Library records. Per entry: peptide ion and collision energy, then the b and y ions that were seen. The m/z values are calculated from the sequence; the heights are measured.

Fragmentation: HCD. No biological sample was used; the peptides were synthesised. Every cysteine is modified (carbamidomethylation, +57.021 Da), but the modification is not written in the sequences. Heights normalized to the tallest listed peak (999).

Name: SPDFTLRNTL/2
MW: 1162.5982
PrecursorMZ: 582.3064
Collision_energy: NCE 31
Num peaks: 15
132.102 50 y1
185.092 310 b2
233.150 70 y2
300.119 500 b3
447.187 80 b4
503.294 220 y4
516.759 40 b9++
538.790 360 y9++
616.378 320 y5
717.425 749 y6
817.420 30 b7
864.494 759 y7
931.463 70 b8
979.521 999 y8
1076.573 90 y9

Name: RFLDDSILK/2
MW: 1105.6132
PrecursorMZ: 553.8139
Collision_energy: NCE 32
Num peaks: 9
147.113 559 y1
260.197 440 y2
460.313 170 y4
532.288 200 b4
575.340 100 y5
647.315 440 b5
734.347 819 b6
847.431 999 b7
960.515 480 b8

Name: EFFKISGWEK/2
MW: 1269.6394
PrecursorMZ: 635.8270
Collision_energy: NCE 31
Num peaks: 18
147.113 340 y1
277.118 440 b2
424.187 30 b3
424.237 100 y7++
462.235 70 y3
497.771 300 y8++
519.256 180 y4
552.282 40 b4
571.306 170 y9++
606.288 849 y5
665.366 90 b5
719.372 999 y6
752.398 20 b6
809.419 20 b7
847.467 579 y7
994.536 519 y8
1124.541 60 b9
1141.604 20 y9

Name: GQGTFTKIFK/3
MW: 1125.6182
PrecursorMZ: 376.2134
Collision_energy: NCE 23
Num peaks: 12
147.113 90 y1
186.087 180 b2
268.184 10 y4++
294.181 90 y2
318.708 50 y5++
392.242 210 y6++
407.265 80 y3
442.766 90 y7++
471.276 999 y8++
535.360 60 y4
636.408 140 y5
783.476 150 y6

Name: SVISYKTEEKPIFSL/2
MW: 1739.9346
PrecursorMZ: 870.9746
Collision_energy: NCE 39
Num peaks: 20
132.102 80 y1
187.108 999 b2
219.134 220 y2
300.192 260 b3
366.202 100 y3
387.224 140 b4
532.287 70 y9++
576.339 150 y5
631.835 20 b11++
678.382 10 b6
704.434 50 y6
827.459 20 y14++
833.477 10 y7
908.472 40 b8
962.519 20 y8
1037.515 40 b9
1063.567 30 y9
1165.610 20 b10
1191.662 20 y10
1441.757 20 y12